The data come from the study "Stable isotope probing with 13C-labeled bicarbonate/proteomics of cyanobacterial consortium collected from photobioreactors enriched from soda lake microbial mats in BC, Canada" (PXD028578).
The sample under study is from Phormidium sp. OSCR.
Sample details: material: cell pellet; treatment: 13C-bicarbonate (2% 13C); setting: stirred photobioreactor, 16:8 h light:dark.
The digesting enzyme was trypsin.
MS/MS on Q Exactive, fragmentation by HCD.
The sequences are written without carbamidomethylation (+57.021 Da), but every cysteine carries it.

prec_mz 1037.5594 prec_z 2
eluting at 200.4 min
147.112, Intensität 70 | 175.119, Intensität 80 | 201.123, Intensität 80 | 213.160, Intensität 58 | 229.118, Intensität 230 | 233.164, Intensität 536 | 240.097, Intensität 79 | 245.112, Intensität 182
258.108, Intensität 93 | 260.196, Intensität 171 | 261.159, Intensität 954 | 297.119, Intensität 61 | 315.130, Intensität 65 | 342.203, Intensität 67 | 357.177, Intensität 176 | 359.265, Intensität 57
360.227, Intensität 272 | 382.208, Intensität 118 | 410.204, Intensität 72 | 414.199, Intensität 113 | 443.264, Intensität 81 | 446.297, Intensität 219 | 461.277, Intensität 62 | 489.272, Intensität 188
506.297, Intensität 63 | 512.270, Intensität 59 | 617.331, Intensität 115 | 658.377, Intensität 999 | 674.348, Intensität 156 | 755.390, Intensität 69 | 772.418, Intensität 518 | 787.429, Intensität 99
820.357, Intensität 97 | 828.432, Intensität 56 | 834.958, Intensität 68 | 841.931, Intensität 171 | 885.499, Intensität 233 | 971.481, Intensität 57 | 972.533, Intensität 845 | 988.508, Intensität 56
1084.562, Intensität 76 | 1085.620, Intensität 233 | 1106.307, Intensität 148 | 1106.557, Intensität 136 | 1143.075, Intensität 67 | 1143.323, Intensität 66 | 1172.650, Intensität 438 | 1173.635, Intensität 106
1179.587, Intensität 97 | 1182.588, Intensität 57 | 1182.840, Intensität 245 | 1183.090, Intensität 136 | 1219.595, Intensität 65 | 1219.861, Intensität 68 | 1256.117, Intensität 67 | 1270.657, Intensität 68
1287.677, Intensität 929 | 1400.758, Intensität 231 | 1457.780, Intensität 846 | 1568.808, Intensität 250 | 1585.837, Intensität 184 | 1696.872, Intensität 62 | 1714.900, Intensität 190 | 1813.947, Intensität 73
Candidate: FLVEQGIDSISLNPDSVLK [high, 99%]
Calculated mass: 2073.0994 Da | Precursor mass error: +2.3 ppm | Backbone bonds with an ion: 16 of 18 | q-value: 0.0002
Annotated peaks: 147.112 y1, 201.123 int. SI, 213.160 int. LV, 229.118 int. VE, 233.164 a2, 240.097 int. EQ-H2O, 258.108 int. EQ, 260.196 y2, 261.159 b2, 297.119 int. EQG-H2O, 315.130 int. EQG, 342.203 int. LVE, 357.177 int. VEQ, 359.265 y3, 360.227 b3, 414.199 int. VEQG, 446.297 y4, 461.277 a4, 489.272 b4, 512.270 int. PDSVL, 617.331 b5, 658.377 y6, 674.348 b6, 755.390 y7-NH3, 772.418 y7, 787.429 b7, 885.499 y8, 971.481 b9-H2O, 972.533 y9, 1084.562 b10-H2O, 1085.620 y10, 1172.650 y11, 1270.657 y12-NH3, 1287.677 y12, 1400.758 y13, 1457.780 y14, 1568.808 y15-NH3, 1585.837 y15, 1696.872 y16-H2O, 1714.900 y16, 1813.947 y17